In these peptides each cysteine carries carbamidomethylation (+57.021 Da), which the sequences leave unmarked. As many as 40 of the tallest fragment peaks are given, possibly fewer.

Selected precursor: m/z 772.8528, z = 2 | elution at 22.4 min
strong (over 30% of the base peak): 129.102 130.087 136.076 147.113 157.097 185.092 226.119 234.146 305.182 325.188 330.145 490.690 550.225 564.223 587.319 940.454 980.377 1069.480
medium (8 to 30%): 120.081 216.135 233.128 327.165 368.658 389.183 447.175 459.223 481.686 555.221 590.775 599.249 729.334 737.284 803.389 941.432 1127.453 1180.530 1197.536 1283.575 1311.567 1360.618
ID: SPYQEHTDFLASK + a sodium ion in place of a proton (+21.982 Da) (site open) (probable)
Measured neutral mass: 1543.691 Da
Fragment annotation:
mz,ion
490.690,b8²⁺
136.076,imm. Y
157.097,a2
129.102,y1-H2O
980.377,b8
234.146,y2
147.113,y1
185.092,b2
130.087,y1-NH3
564.223,b9²⁺
330.145,b3-H2O
1069.480,y9
305.182,y3
940.454,y8
481.686,b8-H2O²⁺
1283.575,a11
120.081,imm. F
729.334,y12²⁺
216.135,y2-H2O
1127.453,b9
1180.530,y10-NH3
1311.567,b11
389.183,internal PYQ
555.221,b9-H2O²⁺
803.389,y7
590.775,y10-NH3²⁺
1360.618,y11
1197.536,y10

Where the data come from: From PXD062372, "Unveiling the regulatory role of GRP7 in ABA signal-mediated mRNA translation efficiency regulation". Species: Arabidopsis thaliana. The proteins were cleaved with trypsin. Precursor fragmentation: HCD.